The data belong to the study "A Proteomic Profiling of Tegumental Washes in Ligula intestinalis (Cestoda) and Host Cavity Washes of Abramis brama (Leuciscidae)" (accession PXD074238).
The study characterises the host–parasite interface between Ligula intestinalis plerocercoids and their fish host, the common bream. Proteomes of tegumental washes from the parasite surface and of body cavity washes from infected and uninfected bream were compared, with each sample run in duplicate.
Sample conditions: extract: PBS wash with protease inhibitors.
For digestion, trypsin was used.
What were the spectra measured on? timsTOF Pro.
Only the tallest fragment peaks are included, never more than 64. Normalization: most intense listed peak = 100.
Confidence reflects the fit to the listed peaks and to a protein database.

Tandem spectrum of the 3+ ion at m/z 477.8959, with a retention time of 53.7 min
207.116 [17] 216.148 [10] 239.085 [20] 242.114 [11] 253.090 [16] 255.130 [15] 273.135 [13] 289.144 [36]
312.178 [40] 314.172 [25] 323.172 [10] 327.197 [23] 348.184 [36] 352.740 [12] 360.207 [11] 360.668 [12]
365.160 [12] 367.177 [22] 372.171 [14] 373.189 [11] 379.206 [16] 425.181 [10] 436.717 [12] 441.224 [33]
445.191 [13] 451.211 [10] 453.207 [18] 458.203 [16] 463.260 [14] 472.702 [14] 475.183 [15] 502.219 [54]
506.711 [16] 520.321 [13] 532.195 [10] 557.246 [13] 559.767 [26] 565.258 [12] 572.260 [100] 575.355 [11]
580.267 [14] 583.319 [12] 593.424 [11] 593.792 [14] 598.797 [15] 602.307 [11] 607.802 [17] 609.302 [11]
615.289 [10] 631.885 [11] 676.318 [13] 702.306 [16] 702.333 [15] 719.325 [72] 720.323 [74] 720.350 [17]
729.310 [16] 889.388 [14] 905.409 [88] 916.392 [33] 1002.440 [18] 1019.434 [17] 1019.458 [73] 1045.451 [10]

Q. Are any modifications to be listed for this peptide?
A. No, none.

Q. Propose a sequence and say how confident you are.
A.
- AELVNWFMEHR [0.99]

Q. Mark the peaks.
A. y4 at 572.26; y6 at 905.41; y7 at 1019.46; y5 at 719.33; y2 at 312.18; y3 at 441.22; y8²⁺ at 559.77; b3 at 314.17; y7-NH3 at 1002.44; y6²⁺ at 453.21; y9-NH3²⁺ at 607.80; y5-NH3 at 702.31

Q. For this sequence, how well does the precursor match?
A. m/z (calc) = 477.8994; error = -7.4 ppm.

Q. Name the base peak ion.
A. The peak at m/z 572.260 is the ion y4, which here means the last 4 residues (MEHR), charge 1+.

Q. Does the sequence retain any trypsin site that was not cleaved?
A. Zero.

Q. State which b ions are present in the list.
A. b3.